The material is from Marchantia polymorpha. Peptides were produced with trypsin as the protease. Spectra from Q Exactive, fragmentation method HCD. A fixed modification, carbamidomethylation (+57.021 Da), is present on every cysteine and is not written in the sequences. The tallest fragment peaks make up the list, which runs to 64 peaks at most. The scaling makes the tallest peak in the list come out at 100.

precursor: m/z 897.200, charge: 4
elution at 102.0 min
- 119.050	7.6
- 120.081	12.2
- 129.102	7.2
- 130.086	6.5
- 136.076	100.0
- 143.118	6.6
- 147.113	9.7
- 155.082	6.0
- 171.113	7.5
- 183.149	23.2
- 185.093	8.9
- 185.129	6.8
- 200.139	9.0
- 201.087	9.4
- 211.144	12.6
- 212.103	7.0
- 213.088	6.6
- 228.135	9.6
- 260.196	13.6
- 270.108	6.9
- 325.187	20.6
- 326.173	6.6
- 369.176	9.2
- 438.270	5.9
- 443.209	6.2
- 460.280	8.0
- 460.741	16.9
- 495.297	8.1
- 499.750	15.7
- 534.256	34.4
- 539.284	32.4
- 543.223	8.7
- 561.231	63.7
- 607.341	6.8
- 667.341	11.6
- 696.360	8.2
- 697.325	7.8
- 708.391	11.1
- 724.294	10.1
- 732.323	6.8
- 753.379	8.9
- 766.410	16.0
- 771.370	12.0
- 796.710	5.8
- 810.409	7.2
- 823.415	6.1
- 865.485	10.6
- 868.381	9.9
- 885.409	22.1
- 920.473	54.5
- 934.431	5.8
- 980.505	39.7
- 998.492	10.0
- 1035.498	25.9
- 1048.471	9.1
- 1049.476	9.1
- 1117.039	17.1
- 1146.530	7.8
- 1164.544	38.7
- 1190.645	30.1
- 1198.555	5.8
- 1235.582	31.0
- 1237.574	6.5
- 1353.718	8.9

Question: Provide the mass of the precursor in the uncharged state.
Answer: Computed: 3584.771 Da. Method: (m/z − 1.00728) × 4.

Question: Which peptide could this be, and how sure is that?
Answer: VAGGPLGDVVDPIYPGGSFDPLNLAEDPDTFAELK
Match confidence: very high, 99%

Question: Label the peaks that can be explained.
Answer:
- imm(F), 120.081
- y1-18, 129.102
- y1-17, 130.086
- imm(Y), 136.076
- a2, 143.118
- y1, 147.113
- internal GP, 155.082
- b2, 171.113
- internal PL-28, 183.149
- internal DP-28, 185.093
- internal LA, 185.129
- a3, 200.139
- internal AE, 201.087
- internal PL, 211.144
- internal GGP, 212.103
- internal DP, 213.088
- b3, 228.135
- y2, 260.196
- internal PLN, 325.187
- internal DPI, 326.173
- internal PLNL, 438.270
- y4, 460.280
- y8^2, 460.741
- b6, 495.297
- internal PGGSFD, 561.231
- y5, 607.341
- b8, 667.341
- y6, 708.391
- b9, 766.410
- y7, 823.415
- b10, 865.485
- y8, 920.473
- b11, 980.505
- y9, 1035.498
- y21^2, 1117.039
- y10-18, 1146.530
- y10, 1164.544
- b13, 1190.645
- y22^2, 1198.555
- y11, 1235.582
- b14, 1353.718